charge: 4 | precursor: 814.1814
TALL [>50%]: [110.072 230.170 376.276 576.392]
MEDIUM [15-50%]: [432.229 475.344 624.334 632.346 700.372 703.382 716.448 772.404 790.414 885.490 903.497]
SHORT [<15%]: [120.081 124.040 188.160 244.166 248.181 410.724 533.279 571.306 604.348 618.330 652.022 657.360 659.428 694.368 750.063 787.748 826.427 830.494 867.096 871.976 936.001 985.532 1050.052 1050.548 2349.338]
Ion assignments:
m/z 376.276: y1
m/z 475.344: y2
m/z 576.392: y3
m/z 432.229: b2
m/z 533.279: b3
m/z 632.346: b4
m/z 703.382: b5
m/z 790.414: b6
m/z 903.497: b7
m/z 571.306: b9++
m/z 936.001: b13++
m/z 624.334: b13+++
m/z 985.532: b14++
m/z 657.360: b14+++
m/z 1050.052: b15++
m/z 700.372: b15+++
m/z 659.428: y4-CH4SO
m/z 716.448: y5-CH4SO
m/z 830.494: y6-CH4SO
m/z 772.404: b6-H2O
m/z 885.490: b7-H2O
m/z 604.348: a4
m/z 110.072: immonium H
m/z 120.081: immonium F
m/z 230.170: intact tag
Peptide: [TMT6plex]-SDTVASLHTEK[TMT6plex]NEVEFNNGM[Oxidation]TVK[TMT6plex], probability 0.99
Mods: a TMT 6/10/11-plex tag on the N-terminus, a TMT 6/10/11-plex tag on K11, oxidation on M20 and a TMT 6/10/11-plex tag on K23; Formula: C131[13C]12H232N33[15N]3O47S; Calculated monoisotopic mass: 3252.6905 Da; From protein: Apolipoprotein B-100 (Apob, E9Q414); Organism: Mus musculus; Precursor neutral mass: 3252.696 Da

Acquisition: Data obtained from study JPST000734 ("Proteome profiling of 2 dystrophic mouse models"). organism=Mus musculus. Experimental condition: strain: C57BL/6 background; material: tibialis anterior muscle; health: mixed: healthy and Duchenne muscular dystrophy models; multiplexed genotypes: wild type, mdx, mdx52 (3 mice each); fraction: IEF fraction 72. Proteins were proteolysed with trypsin. MS/MS on Q Exactive, fragmentation by HCD.